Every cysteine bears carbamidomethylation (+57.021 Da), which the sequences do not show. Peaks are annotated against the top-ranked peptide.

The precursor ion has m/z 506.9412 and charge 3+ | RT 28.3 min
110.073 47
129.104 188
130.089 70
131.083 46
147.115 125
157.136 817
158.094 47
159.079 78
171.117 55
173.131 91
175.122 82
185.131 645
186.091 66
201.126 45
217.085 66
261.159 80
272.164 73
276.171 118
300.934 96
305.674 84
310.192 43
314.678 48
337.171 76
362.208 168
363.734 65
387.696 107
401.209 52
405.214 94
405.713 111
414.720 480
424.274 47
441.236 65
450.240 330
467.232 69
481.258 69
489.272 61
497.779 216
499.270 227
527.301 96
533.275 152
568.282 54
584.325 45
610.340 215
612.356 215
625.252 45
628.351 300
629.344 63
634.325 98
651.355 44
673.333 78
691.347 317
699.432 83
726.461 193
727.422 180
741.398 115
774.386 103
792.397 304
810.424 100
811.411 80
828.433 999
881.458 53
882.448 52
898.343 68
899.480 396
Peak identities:
mz,ion
175.122,y1
276.171,y2
405.214,y3
533.275,y4
634.325,y5
691.347,y6
792.397,y7
527.301,b4
628.351,b5
314.678,b5^2
727.422,b6
158.094,y1-17
673.333,y6-18
337.171,y6-18^2
774.386,y7-18
387.696,y7-18^2
610.340,b5-18
305.674,b5-18^2
Leading candidate: QREITVTGTQETR
ID confidence: firm
PTMs: none
Chemical formula: C61H107N21O24
Calculated mass: 1517.7798 Da
Error: +14.5 ppm
Share of listed intensity explained: 26%
Bonds covered: 9 of 12
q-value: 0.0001
From protein: DNA-directed RNA polymerase subunit beta' (rpoC, P77839)
Precursor neutral mass: 1517.802 Da

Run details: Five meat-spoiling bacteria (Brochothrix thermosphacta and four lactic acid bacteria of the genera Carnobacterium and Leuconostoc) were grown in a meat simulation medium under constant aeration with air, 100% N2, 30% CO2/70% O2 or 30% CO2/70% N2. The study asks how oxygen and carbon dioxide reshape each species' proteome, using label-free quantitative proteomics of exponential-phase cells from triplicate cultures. Experimental condition: material: bacterial cells; medium: meat simulation medium; time: exponential growth phase. Peptides were generated by digestion with trypsin. Tandem mass spectra were obtained on Q Exactive HF-X by means of HCD fragmentation.